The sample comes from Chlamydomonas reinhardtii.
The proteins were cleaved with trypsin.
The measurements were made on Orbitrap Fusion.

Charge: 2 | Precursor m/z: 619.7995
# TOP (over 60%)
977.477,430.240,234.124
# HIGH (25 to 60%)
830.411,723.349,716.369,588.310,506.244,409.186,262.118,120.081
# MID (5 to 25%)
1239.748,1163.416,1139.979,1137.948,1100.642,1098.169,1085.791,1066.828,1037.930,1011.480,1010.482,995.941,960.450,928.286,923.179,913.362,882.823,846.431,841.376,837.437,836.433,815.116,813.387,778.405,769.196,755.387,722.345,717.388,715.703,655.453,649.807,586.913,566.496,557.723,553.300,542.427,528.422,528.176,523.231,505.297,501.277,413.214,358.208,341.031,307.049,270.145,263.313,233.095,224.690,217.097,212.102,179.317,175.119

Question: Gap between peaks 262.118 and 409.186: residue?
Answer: Between the peaks lies a gap of 147.068, matching phenylalanine (F), for which the residue mass is 147.068.

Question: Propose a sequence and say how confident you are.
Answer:
* NFFNQSAPGTR, probability 0.99

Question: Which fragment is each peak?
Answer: immonium F (120.081), y1 (175.119), a2 (234.124), b2 (262.118), b3 (409.186), y4-NH3 (413.214), y4 (430.240), y5 (501.277), b4 (523.231), y6 (588.310), y7 (716.369), y8-NH3 (813.387), y8 (830.411), y9-NH3 (960.450), y9 (977.477)

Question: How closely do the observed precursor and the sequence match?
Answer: Error +0.4 ppm vs. calculated m/z 619.7993.